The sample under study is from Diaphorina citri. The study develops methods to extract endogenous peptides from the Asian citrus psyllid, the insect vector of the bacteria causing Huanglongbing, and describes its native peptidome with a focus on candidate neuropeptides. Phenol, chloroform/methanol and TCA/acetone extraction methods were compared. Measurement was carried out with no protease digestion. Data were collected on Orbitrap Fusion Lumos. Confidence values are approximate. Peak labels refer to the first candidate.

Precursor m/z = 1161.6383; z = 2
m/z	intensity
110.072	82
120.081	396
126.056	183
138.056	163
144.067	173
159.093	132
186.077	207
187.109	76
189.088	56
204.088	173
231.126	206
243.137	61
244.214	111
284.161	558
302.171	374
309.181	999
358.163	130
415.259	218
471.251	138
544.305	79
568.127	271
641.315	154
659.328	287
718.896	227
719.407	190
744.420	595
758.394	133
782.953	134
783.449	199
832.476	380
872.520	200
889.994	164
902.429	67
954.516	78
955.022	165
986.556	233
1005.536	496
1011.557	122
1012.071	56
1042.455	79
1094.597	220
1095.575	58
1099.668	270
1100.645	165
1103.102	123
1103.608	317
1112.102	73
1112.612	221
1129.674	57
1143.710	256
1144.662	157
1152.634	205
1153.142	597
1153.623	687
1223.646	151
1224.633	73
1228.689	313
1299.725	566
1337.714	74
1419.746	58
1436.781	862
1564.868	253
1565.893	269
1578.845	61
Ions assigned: 744.420 y6; 872.520 y7 +K; 986.556 y8 +N; 1228.689 y10 +EL; 1299.725 y11 +A; 1436.781 y12 +H; 718.896 y12^2+; 1564.868 y13 +K; 782.953 y13^2+; 832.476 y14^2+ +V; 889.994 y15^2+ +D; 954.516 y16^2+ +E; 189.088 b2 +ST; 302.171 b3 +L; 415.259 b4 +L; 544.305 b5 +E; 659.328 b6 +D; 758.394 b7 +V; 1094.597 b10 +KHA; 1223.646 b11 +E; 1578.845 b14 +LNK; 1103.102 b19^2+; 1419.746 y12-17; 284.161 b3-18; 641.315 b6-18; 1005.536 b9-18; 1152.634 precursor-18^2+; 1153.142 precursor-17^2+; 243.137 LE internal; 358.163 LED internal; 471.251 LLED internal; 110.072 H immonium; 783.449 y13^2+ iso1; 955.022 y16^2+ iso1; 1103.608 b19^2+ iso1
Sequence: STLLEDVKHAELNKPRMNKV [firm]
PTMs: none
Molecular formula: C100H172N30O31S
Monoisotopic mass: 2321.2525 Da
Bonds covered: 14 of 19
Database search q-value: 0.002
Protein: Prohormone-2-like (LOC103508851, A0A3Q0IS93)
Protein's organism: Diaphorina citri
Order taken from the database: S1-T2, P15-K19